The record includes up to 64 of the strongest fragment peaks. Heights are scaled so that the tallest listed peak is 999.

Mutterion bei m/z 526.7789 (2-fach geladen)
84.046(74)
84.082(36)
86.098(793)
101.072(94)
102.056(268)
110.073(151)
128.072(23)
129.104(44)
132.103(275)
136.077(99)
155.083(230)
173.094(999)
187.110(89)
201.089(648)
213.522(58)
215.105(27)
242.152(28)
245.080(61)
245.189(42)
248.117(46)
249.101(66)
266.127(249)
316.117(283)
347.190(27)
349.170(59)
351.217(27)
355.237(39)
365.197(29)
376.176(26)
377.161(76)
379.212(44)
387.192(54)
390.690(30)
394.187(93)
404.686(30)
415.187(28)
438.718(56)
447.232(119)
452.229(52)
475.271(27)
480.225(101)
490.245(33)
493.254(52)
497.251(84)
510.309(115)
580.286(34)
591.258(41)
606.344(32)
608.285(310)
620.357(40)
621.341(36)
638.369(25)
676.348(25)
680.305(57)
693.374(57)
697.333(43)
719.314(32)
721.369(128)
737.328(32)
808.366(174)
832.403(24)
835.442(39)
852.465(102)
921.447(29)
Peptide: AEDVQHQIL
Certainty: firm, 99%
Alternative assignments: none in contention
Monoisotopic mass: 1051.5298 Da; Precursor mass error: +12.7 ppm; Share of listed intensity explained: 72%; Cleavages seen: 7 of 8
Ions assigned: 132.103 y1; 245.189 y2; 510.309 y4; 638.369 y5; 852.465 y7; 201.089 b2; 316.117 b3; 415.187 b4; 680.305 b6; 808.366 b7; 404.686 b7++; 921.447 b8; 355.237 y3-H2O; 621.341 y5-NH3; 835.442 y7-NH3; 173.094 a2; 387.192 a4; 187.110 internal DV-CO; 215.105 internal DV; 242.152 internal QI; 245.080 internal ED; 266.127 internal QH; 365.197 internal VQH; 379.212 internal HQI; 394.187 internal QHQ; 480.225 internal DVQH; 493.254 internal VQHQ; 84.046 E-H2O immonium; 86.098 L/I immonium; 101.072 Q immonium; 102.056 E immonium; 110.073 H immonium

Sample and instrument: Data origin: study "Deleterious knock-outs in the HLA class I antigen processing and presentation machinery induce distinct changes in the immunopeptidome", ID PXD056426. Biological source: Homo sapiens. Which protease was used? None; the peptides were measured undigested. MS instrument: Q Exactive HF | fragmentation: HCD.